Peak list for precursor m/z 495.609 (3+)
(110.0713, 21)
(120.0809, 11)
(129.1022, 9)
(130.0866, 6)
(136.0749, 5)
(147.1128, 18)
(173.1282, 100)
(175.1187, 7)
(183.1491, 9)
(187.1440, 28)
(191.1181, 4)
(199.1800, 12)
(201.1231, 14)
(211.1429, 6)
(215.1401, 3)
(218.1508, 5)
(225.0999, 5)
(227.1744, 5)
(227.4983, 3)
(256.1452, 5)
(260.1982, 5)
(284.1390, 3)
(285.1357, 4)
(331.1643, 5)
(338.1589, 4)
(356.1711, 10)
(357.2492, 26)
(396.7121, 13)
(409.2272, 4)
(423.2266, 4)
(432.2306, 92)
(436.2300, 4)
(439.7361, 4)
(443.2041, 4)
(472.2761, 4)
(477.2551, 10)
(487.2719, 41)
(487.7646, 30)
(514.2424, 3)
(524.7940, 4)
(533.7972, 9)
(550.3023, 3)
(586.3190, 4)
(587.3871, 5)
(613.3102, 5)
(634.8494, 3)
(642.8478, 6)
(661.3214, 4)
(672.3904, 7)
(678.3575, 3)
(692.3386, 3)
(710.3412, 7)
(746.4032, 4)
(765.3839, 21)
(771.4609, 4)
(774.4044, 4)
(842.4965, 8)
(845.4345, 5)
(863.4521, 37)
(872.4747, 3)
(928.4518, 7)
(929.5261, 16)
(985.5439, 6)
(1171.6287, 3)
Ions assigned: 110.0713 -> imm. H, 120.0809 -> imm. F, 129.1022 -> y1-H2O, 130.0866 -> y1-NH3, 147.1128 -> y1, 173.1282 -> a2, 201.1231 -> b2, 260.1982 -> y2, 356.1711 -> internal AFH, 357.2492 -> y3, 443.2041 -> internal AFHS, 472.2761 -> y4, 524.7940 -> y10-H2O++, 533.7972 -> y10++, 613.3102 -> b12++, 642.8478 -> y12++, 672.3904 -> y6, 771.4609 -> y7, 842.4965 -> y8, 929.5261 -> y9
Likeliest peptide: SIAFHSAVSLDPIK
Reliability: almost certain, 99%
Mods: none | Chemical formula: C68H109N17O20 | Explained intensity: 39% | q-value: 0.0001 | Protein's organism: Bos taurus | Order not fixed by the main ion series: S1-I2, A3-F4, S9-L10

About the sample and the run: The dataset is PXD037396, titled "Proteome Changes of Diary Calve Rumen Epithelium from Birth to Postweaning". The origin of the sample is Bos taurus. Conditions of this sample: strain: Holstein; material: rumen epithelium. Protein cleavage by trypsin. Spectra were acquired by HCD fragmentation; the instrument was Q Exactive HF.